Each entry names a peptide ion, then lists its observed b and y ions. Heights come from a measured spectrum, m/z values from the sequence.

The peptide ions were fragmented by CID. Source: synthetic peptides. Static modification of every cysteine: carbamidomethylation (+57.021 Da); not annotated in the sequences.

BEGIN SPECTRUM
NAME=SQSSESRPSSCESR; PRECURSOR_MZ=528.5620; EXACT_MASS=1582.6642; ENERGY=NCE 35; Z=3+
216.098|0.17 = b2,
262.151|0.03 = y2,
303.130|0.03 = b3,
411.674|0.02 = y7^2+,
489.725|0.02 = y8^2+,
517.231|0.52 = b10^2+,
519.205|0.07 = b5,
533.241|0.04 = y9^2+,
597.762|0.10 = y10^2+,
641.278|0.35 = y11^2+,
661.768|0.04 = b12^2+,
684.794|1.00 = y12^2+,
705.284|0.01 = b13^2+,
748.823|0.04 = y13^2+,
822.341|0.03 = y7
END SPECTRUM

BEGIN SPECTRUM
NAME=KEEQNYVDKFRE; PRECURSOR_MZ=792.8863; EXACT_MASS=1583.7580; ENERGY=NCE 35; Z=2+
258.145|0.02 = b2,
304.162|0.06 = y2,
387.187|0.03 = b3,
451.230|0.13 = y3,
515.246|0.01 = b4,
535.767|0.02 = y8^2+,
579.325|1.00 = y4,
599.796|0.02 = y9^2+,
629.289|0.04 = b5,
664.318|0.27 = y10^2+,
694.352|0.23 = y5,
719.360|0.38 = b11^2+,
728.839|0.54 = y11^2+,
891.421|0.06 = b7,
956.484|0.15 = y7,
1006.448|0.66 = b8,
1070.526|0.21 = y8,
1134.543|0.06 = b9,
1198.585|0.12 = y9,
1281.611|0.03 = b10,
1327.628|0.14 = y10,
1456.670|0.06 = y11
END SPECTRUM

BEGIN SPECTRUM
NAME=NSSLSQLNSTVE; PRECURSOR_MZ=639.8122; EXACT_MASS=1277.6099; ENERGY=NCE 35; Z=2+
202.082|0.03 = b2,
247.129|0.10 = y2,
289.114|0.03 = b3,
348.177|0.06 = y3,
402.198|0.14 = b4,
435.209|0.24 = y4,
489.230|0.14 = b5,
549.251|0.36 = y5,
617.289|1.00 = b6,
662.336|0.43 = y6,
730.373|0.33 = b7,
790.394|0.39 = y7,
844.416|0.32 = b8,
877.426|0.36 = y8,
931.448|0.12 = b9,
990.510|0.04 = y9,
1032.496|0.19 = b10,
1131.564|0.64 = b11
END SPECTRUM

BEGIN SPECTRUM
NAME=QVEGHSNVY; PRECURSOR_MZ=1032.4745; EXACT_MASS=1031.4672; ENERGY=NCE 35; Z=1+
551.257|0.12 = b5,
619.283|0.12 = y5,
638.289|0.09 = b6,
676.305|0.28 = y6,
752.332|0.12 = b7,
805.348|0.30 = y7,
851.401|1.00 = b8
END SPECTRUM

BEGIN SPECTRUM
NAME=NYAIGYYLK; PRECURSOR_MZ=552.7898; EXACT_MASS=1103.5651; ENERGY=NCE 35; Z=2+
278.114|0.36 = b2,
349.151|0.44 = b3,
423.260|0.04 = y3,
462.235|0.28 = b4,
495.768|0.06 = y8^2+,
519.256|0.03 = b5,
586.324|0.05 = y4,
643.345|0.65 = y5,
682.320|0.02 = b6,
756.429|0.51 = y6,
827.466|1.00 = y7,
845.383|0.01 = b7,
958.467|0.03 = b8
END SPECTRUM